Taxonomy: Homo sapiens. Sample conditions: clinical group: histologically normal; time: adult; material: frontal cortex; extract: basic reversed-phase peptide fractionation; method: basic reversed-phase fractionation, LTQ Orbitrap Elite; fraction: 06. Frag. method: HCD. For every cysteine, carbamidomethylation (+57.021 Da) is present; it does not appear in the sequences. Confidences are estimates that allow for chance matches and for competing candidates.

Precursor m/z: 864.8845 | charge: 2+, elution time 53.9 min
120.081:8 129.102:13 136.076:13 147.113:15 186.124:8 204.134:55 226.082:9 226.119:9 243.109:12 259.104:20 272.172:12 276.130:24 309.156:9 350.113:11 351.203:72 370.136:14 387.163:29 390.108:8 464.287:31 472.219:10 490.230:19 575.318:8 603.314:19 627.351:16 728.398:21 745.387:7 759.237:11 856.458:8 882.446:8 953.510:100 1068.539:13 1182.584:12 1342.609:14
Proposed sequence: SGNQCNDPGATYIFGK
Certainty: near certain
Mass error: -1.7 ppm
Bonds covered: 12 of 15
Protein's organism: Homo sapiens
Residues the ladder does not order: S1-N3, G9-A10
Ions assigned:
120.081: F immonium
129.102: y1-H2O
136.076: Y immonium
147.113: y1
186.124: y2-H2O
204.134: y2
226.119: int(PGA)
243.109: int(NQ)
259.104: b3
351.203: y3
370.136: b4-NH3
387.163: b4
390.108: int(CND)
464.287: y4
490.230: int(PGATY)
603.314: int(PGATYI)
627.351: y5
728.398: y6
759.237: b7-NH3
856.458: y8
953.510: y9
1068.539: y10
1182.584: y11
1342.609: y12